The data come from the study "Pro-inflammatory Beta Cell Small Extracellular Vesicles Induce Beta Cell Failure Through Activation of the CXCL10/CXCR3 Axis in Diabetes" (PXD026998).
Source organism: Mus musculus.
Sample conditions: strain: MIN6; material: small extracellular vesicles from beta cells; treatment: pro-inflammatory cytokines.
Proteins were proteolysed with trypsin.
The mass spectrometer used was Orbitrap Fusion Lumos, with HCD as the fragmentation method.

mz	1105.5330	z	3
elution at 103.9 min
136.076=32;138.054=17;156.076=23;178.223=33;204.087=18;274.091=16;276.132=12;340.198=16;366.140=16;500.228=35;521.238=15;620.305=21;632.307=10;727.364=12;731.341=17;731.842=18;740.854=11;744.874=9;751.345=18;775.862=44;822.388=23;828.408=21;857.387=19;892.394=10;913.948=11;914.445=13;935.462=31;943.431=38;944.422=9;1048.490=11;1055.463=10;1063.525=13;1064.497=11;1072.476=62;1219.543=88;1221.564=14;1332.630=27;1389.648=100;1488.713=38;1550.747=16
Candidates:
  FQSSAVMALQEASEAYLVGLFEDTNLC(+57.02)AIH, 0.99
PTMs: carbamidomethylation on C27
Chemical formula: C146H224N36O48S2
Calculated monoisotopic mass: 3313.5635 Da
Explained intensity: 65%
Cleavages seen: 18 of 29
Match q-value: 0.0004
Observed mass: 3313.577 Da
Specificity: one end was not made by the enzyme
Peaks accounted for:
136.076,immonium Y
156.076,y1
276.132,b2
340.198,y3
500.228,y4
521.238,b5
620.305,b6
727.364,y6
751.345,b7
822.388,b8
828.408,y7
935.462,b9
943.431,y8
1063.525,b10
1072.476,y9
1219.543,y10
1332.630,y11
1389.648,y12
1488.713,y13